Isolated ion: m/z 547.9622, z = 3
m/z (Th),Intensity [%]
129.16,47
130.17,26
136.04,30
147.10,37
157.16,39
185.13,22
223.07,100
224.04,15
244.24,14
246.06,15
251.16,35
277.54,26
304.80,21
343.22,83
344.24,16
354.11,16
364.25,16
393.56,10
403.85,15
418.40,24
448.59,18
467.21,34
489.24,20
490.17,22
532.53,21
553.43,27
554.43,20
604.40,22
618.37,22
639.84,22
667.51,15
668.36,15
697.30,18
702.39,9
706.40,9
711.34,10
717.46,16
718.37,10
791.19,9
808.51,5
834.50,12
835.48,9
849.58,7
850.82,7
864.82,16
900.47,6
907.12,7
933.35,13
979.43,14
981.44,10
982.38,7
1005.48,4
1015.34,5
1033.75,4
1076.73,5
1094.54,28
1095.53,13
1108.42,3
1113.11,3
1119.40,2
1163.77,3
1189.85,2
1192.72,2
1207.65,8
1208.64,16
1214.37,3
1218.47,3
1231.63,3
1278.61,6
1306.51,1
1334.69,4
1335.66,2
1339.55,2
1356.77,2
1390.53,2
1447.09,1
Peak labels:
m/z 147.10: y1
m/z 489.24: y4
m/z 618.37: y5
m/z 717.46: y6
m/z 979.43: y8
m/z 490.17: y8^2+
m/z 1094.54: y9
m/z 1207.65: y10
m/z 604.40: y10^2+
m/z 1278.61: y11
m/z 639.84: y11^2+
m/z 251.16: b2
m/z 364.25: b3
m/z 129.16: y1-H2O
m/z 223.07: a2
m/z 136.04: Imm-Y
m/z 718.37: y6 iso1
m/z 1095.53: y9 iso1
Proposed peptide: SYIALDDFVEITKK (prob. 99%)
Error: -0.8 ppm | Matched intensity: 39% | Bonds covered: 9 of 13 | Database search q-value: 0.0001 | Precursor neutral mass: 1640.865 Da | Order taken from the database: S1-Y2, D7-F8, I11-K13

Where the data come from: Sample species: Xenopus laevis. Experimental condition: material: egg extract; extract: biotinylated H3.3 N-terminal tail peptide pull-down, streptavidin beads. For digestion, trypsin was used. The mass spectrometer used was Orbitrap Fusion, with HCD as the fragmentation method. Low-resolution MS/MS; allow 0.5 m/z on fragment masses.